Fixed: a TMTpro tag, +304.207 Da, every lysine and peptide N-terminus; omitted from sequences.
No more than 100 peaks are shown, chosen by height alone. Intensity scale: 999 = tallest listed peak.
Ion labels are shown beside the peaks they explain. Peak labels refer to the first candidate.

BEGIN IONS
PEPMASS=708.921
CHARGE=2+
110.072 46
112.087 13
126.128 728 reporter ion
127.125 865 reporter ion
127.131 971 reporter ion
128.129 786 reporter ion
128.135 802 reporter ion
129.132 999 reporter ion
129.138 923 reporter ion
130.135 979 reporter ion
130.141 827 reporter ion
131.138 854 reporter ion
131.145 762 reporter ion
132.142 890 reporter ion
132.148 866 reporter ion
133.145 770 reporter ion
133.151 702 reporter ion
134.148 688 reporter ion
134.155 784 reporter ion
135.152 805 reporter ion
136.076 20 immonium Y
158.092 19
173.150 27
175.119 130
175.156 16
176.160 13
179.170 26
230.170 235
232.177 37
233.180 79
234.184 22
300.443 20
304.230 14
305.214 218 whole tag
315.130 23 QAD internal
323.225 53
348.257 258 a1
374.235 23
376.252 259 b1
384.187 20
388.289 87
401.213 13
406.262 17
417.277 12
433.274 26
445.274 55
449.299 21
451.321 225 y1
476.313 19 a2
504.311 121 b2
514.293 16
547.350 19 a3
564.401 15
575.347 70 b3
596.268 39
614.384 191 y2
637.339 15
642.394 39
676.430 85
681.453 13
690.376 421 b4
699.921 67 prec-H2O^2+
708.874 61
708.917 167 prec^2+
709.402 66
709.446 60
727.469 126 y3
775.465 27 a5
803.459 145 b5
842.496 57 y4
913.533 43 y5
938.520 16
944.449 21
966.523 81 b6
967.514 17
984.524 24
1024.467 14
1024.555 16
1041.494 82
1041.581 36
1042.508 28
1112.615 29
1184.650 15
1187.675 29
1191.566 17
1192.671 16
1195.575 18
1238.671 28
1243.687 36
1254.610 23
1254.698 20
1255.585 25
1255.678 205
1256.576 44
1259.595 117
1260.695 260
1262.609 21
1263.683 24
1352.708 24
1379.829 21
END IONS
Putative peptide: AQADIYK
Certainty: very high
Competing matches: -
Mods: only the fixed ones | Molecular formula: C52[13C]14H107N11[15N]4O18 | Calculated monoisotopic mass: 1415.8270 Da | Intensity explained: 87% | Bonds covered: 6 of 6 | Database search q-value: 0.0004 | From protein: NF-kappa-B essential modulator (IKBKG, Q9Y6K9) | Position in protein: 303-309 | Precursor neutral mass: 1415.827 Da

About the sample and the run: The material is from Homo sapiens. Protease: trypsin. Data were collected on Q Exactive HF-X. Multiply charged fragments may be listed at their singly charged m/z, since the data were charge-deconvoluted.